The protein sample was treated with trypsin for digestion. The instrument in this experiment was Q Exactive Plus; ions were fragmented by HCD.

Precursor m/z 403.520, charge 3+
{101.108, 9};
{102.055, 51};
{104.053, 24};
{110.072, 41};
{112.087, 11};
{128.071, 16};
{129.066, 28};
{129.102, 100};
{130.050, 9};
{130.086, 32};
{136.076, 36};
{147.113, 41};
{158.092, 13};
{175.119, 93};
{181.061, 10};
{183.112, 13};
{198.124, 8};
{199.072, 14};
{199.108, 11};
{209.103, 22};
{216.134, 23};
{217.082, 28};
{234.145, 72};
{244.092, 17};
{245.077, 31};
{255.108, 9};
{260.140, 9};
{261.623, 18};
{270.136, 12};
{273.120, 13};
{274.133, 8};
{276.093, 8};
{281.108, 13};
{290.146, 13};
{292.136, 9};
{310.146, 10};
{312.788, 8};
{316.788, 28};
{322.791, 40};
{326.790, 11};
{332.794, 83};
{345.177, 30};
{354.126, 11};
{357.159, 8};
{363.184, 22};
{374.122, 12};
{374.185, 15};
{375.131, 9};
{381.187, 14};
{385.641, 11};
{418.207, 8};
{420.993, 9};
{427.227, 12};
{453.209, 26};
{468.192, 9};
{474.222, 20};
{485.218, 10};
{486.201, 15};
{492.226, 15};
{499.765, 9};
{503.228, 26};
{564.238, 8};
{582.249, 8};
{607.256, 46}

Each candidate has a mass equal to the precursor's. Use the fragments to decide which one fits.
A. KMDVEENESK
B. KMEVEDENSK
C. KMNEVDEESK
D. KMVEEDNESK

Select C (KMNEVDEESK).

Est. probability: 99%
Assignments: y1-H2O 129.102, y2 234.145, Imm-E 102.055, y5 607.256, y1 147.113, y1-NH3 130.086, y3-H2O 345.177, b4 503.228, Imm-M 104.053, y2-H2O 216.134, y3 363.184, y4-H2O 474.222, y4 492.226, b3 374.185, b4-NH3 486.201, int(DEE) 374.122, b4-H2O 485.218, int(MNE) 375.131, b2 260.140, a1 101.108, b3-NH3 357.159